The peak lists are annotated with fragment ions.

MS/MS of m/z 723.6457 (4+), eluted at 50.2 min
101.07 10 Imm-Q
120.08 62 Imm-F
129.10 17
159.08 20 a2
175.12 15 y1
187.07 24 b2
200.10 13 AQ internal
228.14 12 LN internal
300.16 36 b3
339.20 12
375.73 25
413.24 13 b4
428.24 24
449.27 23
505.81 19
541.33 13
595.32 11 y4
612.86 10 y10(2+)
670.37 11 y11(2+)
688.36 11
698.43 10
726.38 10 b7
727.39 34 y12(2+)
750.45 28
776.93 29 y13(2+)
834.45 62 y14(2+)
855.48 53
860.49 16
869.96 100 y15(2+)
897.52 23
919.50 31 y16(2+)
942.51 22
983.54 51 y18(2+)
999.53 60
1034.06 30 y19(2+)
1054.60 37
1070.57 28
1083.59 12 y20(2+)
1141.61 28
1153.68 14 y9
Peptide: DALLNAQVTGAVADVNDAVAFIKEYKR [0.99]
Formula: C128H207N35O41
Theoretical neutral mass: 2890.5189 Da
Intensity explained: 57%
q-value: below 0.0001
Precursor neutral mass: 2890.554 Da

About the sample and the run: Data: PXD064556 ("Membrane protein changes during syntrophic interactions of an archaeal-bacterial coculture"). Species listed for the study: Nitratidesulfovibrio vulgaris str. Hildenborough and Methanococcus maripaludis S2. Recorded for this sample: material: whole cells; medium: CCMA medium, anaerobic, 37 °C; time: stationary phase. Protease for the digest: trypsin. MS instrument: Orbitrap Exploris 480 | fragmentation: HCD.